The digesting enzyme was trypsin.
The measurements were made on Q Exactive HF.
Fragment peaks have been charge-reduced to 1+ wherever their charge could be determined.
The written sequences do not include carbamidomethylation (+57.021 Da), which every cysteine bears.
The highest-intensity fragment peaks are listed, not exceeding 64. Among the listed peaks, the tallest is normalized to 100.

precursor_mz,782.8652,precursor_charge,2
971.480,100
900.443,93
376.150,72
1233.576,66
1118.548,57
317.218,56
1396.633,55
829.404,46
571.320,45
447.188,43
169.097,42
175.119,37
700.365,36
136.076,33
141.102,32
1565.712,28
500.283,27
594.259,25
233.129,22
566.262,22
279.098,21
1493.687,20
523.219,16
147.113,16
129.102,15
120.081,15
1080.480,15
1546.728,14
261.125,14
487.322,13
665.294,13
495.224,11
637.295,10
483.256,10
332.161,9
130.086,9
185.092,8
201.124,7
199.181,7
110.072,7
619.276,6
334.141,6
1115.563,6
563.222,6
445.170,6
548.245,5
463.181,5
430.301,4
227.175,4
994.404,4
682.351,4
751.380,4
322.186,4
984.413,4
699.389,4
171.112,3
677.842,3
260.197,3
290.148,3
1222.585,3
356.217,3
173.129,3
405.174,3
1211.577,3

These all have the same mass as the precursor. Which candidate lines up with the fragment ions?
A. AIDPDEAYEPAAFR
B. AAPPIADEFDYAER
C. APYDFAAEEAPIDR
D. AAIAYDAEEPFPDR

Select C (APYDFAAEEAPIDR).

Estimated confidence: firm, 99%
Labelled peaks: y1+ (175.119), y2+ (290.148), y4+ (500.283), y5+ (571.320), y6+ (700.365), y7+ (829.404), y8+ (900.443), y9+ (971.480), y10+ (1118.548), y11+ (1233.576), y12+ (1396.633), y13+ (1493.687), b2+ (169.097), b3+ (332.161), b4+ (447.188), b5+ (594.259), b6+ (665.294), y4-NH3+ (483.256), y6-H2O+ (682.351), a2+ (141.102), a5+ (566.262), a6+ (637.295), int. PY-CO (233.129), int. PY (261.125), int. YD (279.098), int. DFA (334.141), int. PYD (376.150), int. DFAA (405.174), int. PYDF (523.219), immonium F (120.081), immonium Y (136.076)